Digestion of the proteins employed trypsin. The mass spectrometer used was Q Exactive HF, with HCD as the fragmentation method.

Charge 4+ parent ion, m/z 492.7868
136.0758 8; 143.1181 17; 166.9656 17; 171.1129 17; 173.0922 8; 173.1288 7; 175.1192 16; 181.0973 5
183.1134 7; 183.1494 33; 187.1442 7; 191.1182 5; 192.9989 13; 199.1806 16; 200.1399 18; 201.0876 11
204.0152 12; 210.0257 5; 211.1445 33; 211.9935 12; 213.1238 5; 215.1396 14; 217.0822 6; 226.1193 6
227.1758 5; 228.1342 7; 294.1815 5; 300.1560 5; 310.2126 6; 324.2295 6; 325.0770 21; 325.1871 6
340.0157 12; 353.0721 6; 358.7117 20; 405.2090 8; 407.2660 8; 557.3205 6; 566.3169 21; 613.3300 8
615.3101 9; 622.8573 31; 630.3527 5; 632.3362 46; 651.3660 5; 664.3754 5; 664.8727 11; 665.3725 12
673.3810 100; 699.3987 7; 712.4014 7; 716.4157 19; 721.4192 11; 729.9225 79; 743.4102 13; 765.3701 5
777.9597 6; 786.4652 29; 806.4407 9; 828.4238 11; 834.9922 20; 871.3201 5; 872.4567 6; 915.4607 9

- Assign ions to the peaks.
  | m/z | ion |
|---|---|
| 175.1192 | y1+ |
| 716.4157 | y6+ |
| 358.7117 | y6++ |
| 566.3169 | y10++ |
| 622.8573 | y11++ |
| 673.3810 | y12++ |
| 729.9225 | y13++ |
| 786.4652 | y14++ |
| 834.9922 | y15++ |
| 171.1129 | b2+ |
| 300.1560 | b3+ |
| 915.4607 | y8-NH3+ |
| 664.3754 | y12-H2O++ |
| 664.8727 | y12-NH3++ |
| 143.1181 | a2+ |
| 173.0922 | internal AE-CO |
| 183.1494 | internal PL-CO |
| 187.1442 | internal IT-CO |
| 199.1806 | internal LI-CO |
| 200.1399 | internal AK |
| 201.0876 | internal AE |
| 211.1445 | internal PL |
| 215.1396 | internal IT |
| 217.0822 | internal TD |
| 227.1758 | internal LI |
| 324.2295 | internal PLI |
| 665.3725 | y12-NH3++ M+1 |

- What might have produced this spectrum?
  * VAEPLITLAKTDSLANRR, 0.99

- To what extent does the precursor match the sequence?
  Computed m/z 492.7864, giving +0.9 ppm error.